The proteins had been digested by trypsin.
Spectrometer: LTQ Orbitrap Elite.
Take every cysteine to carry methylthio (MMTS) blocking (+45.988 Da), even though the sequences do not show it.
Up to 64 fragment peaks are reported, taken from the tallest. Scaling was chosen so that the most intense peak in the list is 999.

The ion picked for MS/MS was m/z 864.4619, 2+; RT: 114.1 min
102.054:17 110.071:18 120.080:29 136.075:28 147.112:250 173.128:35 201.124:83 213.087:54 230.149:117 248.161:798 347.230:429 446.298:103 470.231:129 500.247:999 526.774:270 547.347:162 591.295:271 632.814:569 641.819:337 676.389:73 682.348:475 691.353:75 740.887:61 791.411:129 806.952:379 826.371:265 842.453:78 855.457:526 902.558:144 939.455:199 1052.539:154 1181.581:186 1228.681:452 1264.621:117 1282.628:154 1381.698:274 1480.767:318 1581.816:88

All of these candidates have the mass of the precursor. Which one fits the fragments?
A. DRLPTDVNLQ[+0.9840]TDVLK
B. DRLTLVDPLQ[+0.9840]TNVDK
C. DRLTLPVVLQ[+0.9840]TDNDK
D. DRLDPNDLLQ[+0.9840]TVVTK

Option D. Number of matched b and y ions: 4 for A, 4 for B, 4 for C and 25 for D.

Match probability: 99%
Peak identities: 147.112: y1, 248.161: y2, 347.230: y3, 446.298: y4, 547.347: y5, 676.389: y6, 902.558: y8, 1228.681: y11, 806.952: y14++, 500.247: b4, 826.371: b7, 939.455: b8, 470.231: b8++, 1052.539: b9, 526.774: b9++, 1181.581: b10, 591.295: b10++, 1282.628: b11, 641.819: b11++, 1381.698: b12, 691.353: b12++, 1480.767: b13, 740.887: b13++, 1581.816: b14, 791.411: b14++, 230.149: y2-H2O, 1264.621: b11-H2O, 632.814: b11-H2O++, 682.348: b12-H2O++, 855.457: parent-H2O++, 173.128: TV-CO internal, 201.124: TV internal, 213.087: DP internal